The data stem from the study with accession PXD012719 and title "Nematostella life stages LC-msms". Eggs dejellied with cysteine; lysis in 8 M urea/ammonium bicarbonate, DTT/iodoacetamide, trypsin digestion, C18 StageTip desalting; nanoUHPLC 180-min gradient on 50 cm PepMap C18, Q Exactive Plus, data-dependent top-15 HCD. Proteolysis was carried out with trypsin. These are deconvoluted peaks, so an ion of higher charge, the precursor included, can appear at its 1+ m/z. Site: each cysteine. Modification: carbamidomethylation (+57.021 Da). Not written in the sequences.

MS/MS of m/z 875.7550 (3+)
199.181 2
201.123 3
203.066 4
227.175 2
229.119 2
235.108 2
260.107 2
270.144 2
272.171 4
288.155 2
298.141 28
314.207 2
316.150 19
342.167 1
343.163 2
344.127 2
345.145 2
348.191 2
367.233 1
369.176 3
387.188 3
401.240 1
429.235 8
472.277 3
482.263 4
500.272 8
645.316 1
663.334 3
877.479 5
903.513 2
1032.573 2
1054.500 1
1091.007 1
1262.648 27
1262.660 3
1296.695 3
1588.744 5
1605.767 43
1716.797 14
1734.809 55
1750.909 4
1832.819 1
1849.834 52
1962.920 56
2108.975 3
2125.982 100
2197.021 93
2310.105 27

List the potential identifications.
DSLLAYLDEPMDTEESGLAFRPR
Assignment confidence: 0.99

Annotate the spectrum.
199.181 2 LL-CO internal
201.123 3 SL internal
203.066 4 b2+
227.175 2 LL internal
229.119 2 LD internal
235.108 2 AY internal
260.107 2 unassigned
270.144 2 unassigned
272.171 4 y2+
288.155 2 a3+
298.141 28 b3-H2O+
314.207 2 SLL internal
316.150 19 b3+
342.167 1 unassigned
343.163 2 unassigned
344.127 2 PMD internal
345.145 2 unassigned
348.191 2 LAY internal
367.233 1 unassigned
369.176 3 unassigned
387.188 3 ESGL internal
401.240 1 a4+
429.235 8 b4+
472.277 3 a5+
482.263 4 b5-H2O+
500.272 8 b5+
645.316 1 unassigned
663.334 3 b6+
877.479 5 unassigned
903.513 2 y8+
1032.573 2 unassigned
1054.500 1 unassigned
1091.007 1 unassigned
1262.648 27 y11+
1262.660 3 unassigned
1296.695 3 unassigned
1588.744 5 y14-NH3+
1605.767 43 y14+
1716.797 14 y15-H2O+
1734.809 55 y15+
1750.909 4 unassigned
1832.819 1 y16-NH3+
1849.834 52 y16+
1962.920 56 y17+
2108.975 3 y18-NH3+
2125.982 100 y18+
2197.021 93 y19+
2310.105 27 y20+

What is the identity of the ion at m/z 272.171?
You are looking at y2+ at m/z 272.171, which corresponds to the last 2 residues (PR), charge 1+.

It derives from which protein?
26S proteasome regulatory subunit RPN3 (NEMVEDRAFT_v1g233482, A7SQQ7), residues 90 to 112.